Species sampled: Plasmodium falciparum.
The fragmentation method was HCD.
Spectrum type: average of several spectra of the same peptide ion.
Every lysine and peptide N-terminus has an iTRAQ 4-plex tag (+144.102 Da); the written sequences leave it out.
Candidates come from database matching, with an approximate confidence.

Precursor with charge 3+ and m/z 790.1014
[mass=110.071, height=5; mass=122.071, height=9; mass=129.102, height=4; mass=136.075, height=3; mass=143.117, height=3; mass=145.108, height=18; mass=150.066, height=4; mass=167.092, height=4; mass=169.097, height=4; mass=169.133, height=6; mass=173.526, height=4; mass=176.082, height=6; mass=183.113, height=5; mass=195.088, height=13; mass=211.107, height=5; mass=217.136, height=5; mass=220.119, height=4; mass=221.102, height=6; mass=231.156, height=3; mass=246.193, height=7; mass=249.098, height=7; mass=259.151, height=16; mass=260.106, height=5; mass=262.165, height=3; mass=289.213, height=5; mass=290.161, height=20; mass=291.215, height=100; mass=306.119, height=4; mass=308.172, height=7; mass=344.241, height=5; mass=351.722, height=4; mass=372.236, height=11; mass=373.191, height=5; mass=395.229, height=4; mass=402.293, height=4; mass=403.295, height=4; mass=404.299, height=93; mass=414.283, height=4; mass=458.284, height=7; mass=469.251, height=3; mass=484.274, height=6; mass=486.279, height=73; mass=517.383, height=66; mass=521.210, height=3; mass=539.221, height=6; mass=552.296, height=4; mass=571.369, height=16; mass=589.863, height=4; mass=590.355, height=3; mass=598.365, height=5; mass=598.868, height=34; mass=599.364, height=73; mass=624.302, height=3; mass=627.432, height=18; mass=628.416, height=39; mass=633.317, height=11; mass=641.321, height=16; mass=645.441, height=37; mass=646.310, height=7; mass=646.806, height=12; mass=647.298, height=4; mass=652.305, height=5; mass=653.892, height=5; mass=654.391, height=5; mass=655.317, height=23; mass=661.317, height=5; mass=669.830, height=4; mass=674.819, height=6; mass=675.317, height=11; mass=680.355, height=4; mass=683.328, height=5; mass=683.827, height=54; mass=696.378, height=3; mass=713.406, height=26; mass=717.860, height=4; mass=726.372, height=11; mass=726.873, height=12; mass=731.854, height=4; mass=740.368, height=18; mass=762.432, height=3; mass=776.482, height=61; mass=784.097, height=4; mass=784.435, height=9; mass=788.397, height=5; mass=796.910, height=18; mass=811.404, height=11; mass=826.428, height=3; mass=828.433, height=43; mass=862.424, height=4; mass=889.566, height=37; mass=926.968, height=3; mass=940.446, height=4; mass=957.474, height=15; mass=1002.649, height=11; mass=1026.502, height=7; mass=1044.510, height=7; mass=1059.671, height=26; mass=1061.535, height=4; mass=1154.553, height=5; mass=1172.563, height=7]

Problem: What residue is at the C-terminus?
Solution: Lysine (K)

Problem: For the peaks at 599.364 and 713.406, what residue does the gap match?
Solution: Gap 114.042: asparagine (N), residue mass 114.043.

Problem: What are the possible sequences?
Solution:
- NLNLNDESQHGLLMQLLK, almost certain, 99%

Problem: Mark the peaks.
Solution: 291.215 = y1+, 404.299 = y2+, 599.364 = b4+, 486.279 = b3+, 517.383 = y3+, 776.482 = y5+, 683.827 = b11++, 828.433 = b6+, 628.416 = y4-NH3+, 645.441 = y4+, 889.566 = y6+, 598.868 = y9++, 713.406 = b5+, 1059.671 = y8+, 655.317 = b10++, 145.108 = intact tag, 796.910 = b13++, 740.368 = b12++, 627.432 = y4-H2O+, 259.151 = b1+, 571.369 = a4+, 957.474 = b7+, 195.088 = HG internal, 646.806 = b10-NH3++, 1002.649 = y7+, 675.317 = b11-NH3++, 372.236 = b2+, 811.404 = b6-NH3+, 784.435 = prec-H2O+++ iso1, 308.172 = HGL internal, 646.310 = b10-H2O++, 1026.502 = b8-H2O+, 1044.510 = b8+, 1172.563 = b9+, 458.284 = a3+, 674.819 = b11-H2O++, 260.106 = MQ internal, 1154.553 = b9-H2O+, 373.191 = LMQ internal, 654.391 = y10-NH3++, 788.397 = b13-NH3++, 344.241 = a2+, 110.071 = imm(H), 862.424 = b14++, 647.298 = b10-NH3++ iso1, 731.854 = b12-NH3++, 784.097 = prec-H2O+++, 940.446 = b7-NH3+, 167.092 = HG-CO internal, 469.251 = b3-NH3+, 231.156 = a1+, 590.355 = y9-NH3++, 696.378 = b5-NH3+

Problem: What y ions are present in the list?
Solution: y1, y2, y3, y4, y5, y6, y7, y8 and y9.